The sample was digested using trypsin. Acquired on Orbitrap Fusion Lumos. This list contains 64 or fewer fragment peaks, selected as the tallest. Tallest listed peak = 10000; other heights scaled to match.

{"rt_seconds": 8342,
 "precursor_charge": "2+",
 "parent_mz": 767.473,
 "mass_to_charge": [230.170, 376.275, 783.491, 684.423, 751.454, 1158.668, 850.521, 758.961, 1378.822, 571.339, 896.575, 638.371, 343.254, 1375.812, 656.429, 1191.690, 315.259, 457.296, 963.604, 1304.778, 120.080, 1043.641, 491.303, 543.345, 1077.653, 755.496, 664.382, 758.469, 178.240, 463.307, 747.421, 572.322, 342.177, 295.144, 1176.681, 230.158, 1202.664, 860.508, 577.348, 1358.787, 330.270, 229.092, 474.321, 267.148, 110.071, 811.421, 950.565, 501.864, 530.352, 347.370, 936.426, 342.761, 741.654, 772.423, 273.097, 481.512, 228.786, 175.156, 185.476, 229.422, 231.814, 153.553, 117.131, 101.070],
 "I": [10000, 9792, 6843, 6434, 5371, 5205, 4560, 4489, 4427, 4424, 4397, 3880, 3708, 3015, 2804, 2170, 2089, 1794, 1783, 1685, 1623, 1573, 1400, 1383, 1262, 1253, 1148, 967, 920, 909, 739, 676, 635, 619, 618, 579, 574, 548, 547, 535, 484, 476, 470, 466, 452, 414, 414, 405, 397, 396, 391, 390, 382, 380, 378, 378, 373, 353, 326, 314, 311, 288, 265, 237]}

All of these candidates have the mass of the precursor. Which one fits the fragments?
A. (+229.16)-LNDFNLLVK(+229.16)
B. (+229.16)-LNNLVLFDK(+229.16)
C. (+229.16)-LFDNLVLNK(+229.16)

B - (+229.16)-LNNLVLFDK(+229.16). b and y ions matched to peaks: 7 for A, 16 for B and 4 for C.

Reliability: very strong
Fragment ions:
* 230.170 = whole tag
* 376.275 = y1+
* 783.491 = b5+
* 684.423 = b4+
* 751.454 = y4+
* 1158.668 = b8+
* 850.521 = y5+
* 758.961 = precursor-NH3++
* 571.339 = b3+
* 896.575 = b6+
* 638.371 = y3+
* 343.254 = b1+
* 656.429 = a4+
* 1191.690 = y8+
* 315.259 = a1+
* 457.296 = b2+
* 963.604 = y6+
* 120.080 = imm. F
* 1043.641 = b7+
* 491.303 = y2+
* 543.345 = a3+
* 1077.653 = y7+
* 755.496 = a5+
* 758.469 = precursor-H2O++
* 342.177 = int(NNL)
* 229.092 = int(NN)